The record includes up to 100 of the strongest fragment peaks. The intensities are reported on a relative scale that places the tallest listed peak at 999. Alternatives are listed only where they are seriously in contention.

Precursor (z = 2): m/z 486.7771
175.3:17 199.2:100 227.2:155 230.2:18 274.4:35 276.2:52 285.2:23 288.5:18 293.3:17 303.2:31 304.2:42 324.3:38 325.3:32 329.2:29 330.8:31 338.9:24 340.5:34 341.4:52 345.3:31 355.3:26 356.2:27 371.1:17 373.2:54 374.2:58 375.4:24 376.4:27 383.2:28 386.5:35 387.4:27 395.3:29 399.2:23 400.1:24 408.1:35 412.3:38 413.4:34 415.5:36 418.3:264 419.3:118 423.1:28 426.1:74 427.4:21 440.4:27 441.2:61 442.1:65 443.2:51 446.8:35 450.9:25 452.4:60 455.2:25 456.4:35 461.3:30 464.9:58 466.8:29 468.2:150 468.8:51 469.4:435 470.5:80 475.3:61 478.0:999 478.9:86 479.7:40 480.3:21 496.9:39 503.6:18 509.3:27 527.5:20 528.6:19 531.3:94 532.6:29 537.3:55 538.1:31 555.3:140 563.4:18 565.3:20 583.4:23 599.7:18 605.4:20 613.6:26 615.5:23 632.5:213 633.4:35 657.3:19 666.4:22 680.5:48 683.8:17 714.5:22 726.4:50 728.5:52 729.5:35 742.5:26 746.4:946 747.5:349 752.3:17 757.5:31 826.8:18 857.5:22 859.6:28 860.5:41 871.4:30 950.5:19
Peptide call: ILNTINER (confidence 99%)
Matched intensity: 50% | Source protein: Chromosome partition protein Smc (smc, A0A1M5TAB2) | Organism: Butyrivibrio fibrisolvens | Order not fixed by the main ion series: E7-R8
Interpreted peaks: [(199.2, "a2"), (227.2, "b2"), (304.2, "y2"), (324.3, "b3-NH3"), (341.4, "b3"), (418.3, "y3"), (478.0, "precursor-H2O 2+"), (531.3, "y4"), (537.3, "b5-H2O"), (555.3, "b5"), (632.5, "y5"), (633.4, "y5 isotope"), (746.4, "y6"), (747.5, "y6 isotope")]

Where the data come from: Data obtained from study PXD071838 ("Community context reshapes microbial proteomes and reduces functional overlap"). Pellets sonicated, supernatant proteins enriched with StrataClean beads; SDS-PAGE lanes cut and in-gel digested (pairwise pellets: S-Trap plus basic pH RP fractionation). C18 nanoLC 100 min gradient, CID on LTQ Orbitrap, Orbitrap Velos Pro or Orbitrap Elite. Peptides were generated by digestion with trypsin. Precursor fragmentation: CID. MS2 resolution: low (0.5 m/z tolerance).